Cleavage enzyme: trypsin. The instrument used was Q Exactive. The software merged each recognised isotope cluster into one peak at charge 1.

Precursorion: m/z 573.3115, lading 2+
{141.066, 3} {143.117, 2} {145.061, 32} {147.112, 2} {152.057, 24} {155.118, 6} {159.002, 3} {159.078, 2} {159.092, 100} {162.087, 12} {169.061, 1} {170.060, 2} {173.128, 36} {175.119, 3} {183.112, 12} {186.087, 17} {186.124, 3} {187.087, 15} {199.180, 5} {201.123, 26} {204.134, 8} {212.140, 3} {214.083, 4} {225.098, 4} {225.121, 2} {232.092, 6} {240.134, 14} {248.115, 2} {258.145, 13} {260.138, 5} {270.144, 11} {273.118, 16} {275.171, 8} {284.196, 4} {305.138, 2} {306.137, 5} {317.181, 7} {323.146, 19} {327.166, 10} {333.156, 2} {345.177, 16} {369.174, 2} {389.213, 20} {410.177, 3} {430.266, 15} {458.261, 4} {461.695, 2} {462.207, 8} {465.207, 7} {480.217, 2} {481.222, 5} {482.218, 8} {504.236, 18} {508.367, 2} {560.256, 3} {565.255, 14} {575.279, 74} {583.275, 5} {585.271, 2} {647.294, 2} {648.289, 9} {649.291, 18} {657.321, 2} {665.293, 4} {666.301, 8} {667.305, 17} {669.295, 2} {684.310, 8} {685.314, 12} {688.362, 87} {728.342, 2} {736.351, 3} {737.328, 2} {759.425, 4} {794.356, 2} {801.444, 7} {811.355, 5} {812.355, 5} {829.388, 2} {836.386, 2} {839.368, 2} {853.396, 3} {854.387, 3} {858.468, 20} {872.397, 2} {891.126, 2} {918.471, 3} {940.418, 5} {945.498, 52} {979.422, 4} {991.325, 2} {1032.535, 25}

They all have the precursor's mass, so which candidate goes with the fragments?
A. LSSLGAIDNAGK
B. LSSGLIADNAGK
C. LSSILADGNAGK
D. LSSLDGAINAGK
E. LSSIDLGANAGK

LSSGLIADNAGK, labeled B. Number of matched b and y ions: 11 for A, 14 for B, 8 for C, 8 for D and 8 for E.

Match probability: 99%
Labelled peaks:
145.061 → int(SG)
147.112 → y1
173.128 → a2
183.112 → b2-H2O
186.087 → int(NA)
186.124 → y2-H2O
201.123 → b2
204.134 → y2
214.083 → int(SSG-H2O)
232.092 → int(SSG)
258.145 → y3-NH3
270.144 → b3-H2O
275.171 → y3
284.196 → int(GLI)
317.181 → a4
327.166 → b4-H2O
345.177 → b4
389.213 → y4
430.266 → a5
458.261 → b5
504.236 → y5
575.279 → y6
688.362 → y7
801.444 → y8
858.468 → y9
945.498 → y10
1032.535 → y11